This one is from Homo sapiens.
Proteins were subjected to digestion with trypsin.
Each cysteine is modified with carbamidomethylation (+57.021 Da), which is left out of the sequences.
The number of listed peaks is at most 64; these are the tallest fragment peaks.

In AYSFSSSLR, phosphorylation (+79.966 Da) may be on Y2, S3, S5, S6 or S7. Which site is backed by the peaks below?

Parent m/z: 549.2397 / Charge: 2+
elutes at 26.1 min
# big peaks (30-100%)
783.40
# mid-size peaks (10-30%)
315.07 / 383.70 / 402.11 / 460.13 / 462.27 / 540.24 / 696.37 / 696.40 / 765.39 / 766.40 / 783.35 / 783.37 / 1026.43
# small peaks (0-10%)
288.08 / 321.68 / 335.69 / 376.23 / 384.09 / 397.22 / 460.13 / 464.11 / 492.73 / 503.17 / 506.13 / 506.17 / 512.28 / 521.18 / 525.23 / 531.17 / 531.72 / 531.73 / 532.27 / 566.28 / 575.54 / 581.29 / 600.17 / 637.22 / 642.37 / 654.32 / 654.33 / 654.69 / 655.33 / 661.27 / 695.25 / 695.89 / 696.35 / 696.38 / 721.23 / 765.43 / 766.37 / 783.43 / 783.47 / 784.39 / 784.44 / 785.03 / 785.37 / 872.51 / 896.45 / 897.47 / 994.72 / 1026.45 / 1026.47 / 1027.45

The location is Y2: AY(+79.97)SFSSSLR. A fit to b_2 at 315.07 and y_7 at 783.40 is obtained with Y2 and not with S3. Take b_2 at 315.07, y_6 at 696.37 and y_7 at 783.40: this evidence fits Y2 and not S5. b_2 at 315.07, y_6 at 696.37 and y_7 at 783.40 can be matched with the modification on Y2, but not with it on S6.

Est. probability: 99%
Fragment ions:
| m/z | ion |
|---|---|
| 315.07 | b_2 |
| 384.09 | b_3-H2O |
| 402.11 | b_3 |
| 462.27 | y_4 |
| 532.27 | y_5-NH3 |
| 696.37 | y_6 |
| 765.39 | y_7-H2O |
| 766.37 | y_7-NH3 |
| 783.40 | y_7 |
| 1026.43 | y_8 |